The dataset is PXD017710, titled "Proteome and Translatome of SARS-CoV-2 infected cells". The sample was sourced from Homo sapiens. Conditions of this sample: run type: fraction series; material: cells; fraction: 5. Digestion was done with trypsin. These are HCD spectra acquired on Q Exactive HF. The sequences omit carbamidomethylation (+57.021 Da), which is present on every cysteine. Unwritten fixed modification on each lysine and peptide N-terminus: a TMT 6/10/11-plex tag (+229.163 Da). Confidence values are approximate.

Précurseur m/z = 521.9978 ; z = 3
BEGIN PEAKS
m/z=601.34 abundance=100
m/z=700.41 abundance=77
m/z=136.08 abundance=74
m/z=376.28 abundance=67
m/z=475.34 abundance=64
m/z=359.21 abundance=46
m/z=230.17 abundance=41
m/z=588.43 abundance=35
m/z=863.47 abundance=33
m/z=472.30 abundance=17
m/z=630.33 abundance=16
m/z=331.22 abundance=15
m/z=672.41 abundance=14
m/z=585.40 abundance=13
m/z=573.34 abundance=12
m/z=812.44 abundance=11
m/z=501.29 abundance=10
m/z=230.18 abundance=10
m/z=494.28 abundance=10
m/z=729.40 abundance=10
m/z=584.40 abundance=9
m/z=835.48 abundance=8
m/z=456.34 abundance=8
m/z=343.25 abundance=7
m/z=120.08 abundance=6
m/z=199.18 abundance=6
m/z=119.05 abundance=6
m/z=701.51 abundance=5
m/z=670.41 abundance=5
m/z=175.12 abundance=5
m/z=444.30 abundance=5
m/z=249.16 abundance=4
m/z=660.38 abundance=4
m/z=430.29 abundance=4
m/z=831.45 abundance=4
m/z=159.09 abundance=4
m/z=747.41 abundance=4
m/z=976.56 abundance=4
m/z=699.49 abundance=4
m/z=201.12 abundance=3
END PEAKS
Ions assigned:
136.08 → immonium Y
230.17 → whole tag
331.22 → a1
359.21 → b1
376.28 → y1
444.30 → a2
472.30 → b2
475.34 → y2
573.34 → a3
588.43 → y3
601.34 → b3
672.41 → a4
700.41 → b4
701.51 → y4
835.48 → a5
863.47 → b5
976.56 → b6
Potential peptides: {"ELEVYLLVK": "99%"}
Formula: C69[13C]8H128N12[15N]2O19
Share of listed intensity explained: 79%
Cleavages seen: 8 of 8
Taxon: Homo sapiens
Observed mass: 1562.972 Da